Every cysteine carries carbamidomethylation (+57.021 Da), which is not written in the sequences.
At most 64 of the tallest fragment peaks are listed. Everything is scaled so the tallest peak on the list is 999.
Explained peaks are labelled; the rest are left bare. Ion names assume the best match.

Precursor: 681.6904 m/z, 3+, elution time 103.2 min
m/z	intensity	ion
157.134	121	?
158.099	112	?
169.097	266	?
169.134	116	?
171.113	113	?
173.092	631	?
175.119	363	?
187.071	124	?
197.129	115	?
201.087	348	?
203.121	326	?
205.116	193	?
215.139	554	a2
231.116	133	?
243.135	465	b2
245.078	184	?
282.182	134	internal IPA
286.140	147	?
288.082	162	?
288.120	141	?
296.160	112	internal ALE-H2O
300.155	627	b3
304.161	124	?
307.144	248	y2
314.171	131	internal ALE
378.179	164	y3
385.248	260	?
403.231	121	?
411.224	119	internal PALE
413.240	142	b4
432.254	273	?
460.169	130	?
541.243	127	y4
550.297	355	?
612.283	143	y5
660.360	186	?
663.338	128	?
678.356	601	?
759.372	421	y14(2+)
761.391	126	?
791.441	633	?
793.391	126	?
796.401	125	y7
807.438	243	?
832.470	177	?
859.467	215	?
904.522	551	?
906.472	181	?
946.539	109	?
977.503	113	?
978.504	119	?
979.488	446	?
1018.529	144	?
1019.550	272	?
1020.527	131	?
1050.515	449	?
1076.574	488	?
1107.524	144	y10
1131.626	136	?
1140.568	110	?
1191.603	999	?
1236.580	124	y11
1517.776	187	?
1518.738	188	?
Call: IEGIIPALESSHAIAYACK
Conf.: 99%
Error: -0.6 ppm
Share of listed intensity explained: 24%
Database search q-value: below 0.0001
From protein: Tryptophan synthase beta chain (trpB, Q1LKI2)
Location: 355-373
Taxon: Cupriavidus metallidurans
Measured neutral mass: 2042.049 Da
Order not shown by the fragments: I1-E2, P6-L8, S10-H12, A13-I14, C18-K19

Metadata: The sample was sourced from Cupriavidus metallidurans CH34. Experimental condition: medium: Tris-buffered mineral salt medium with sodium gluconate. Proteolytic enzyme: trypsin. Instrument = Orbitrap Exploris 480; fragmentation = HCD.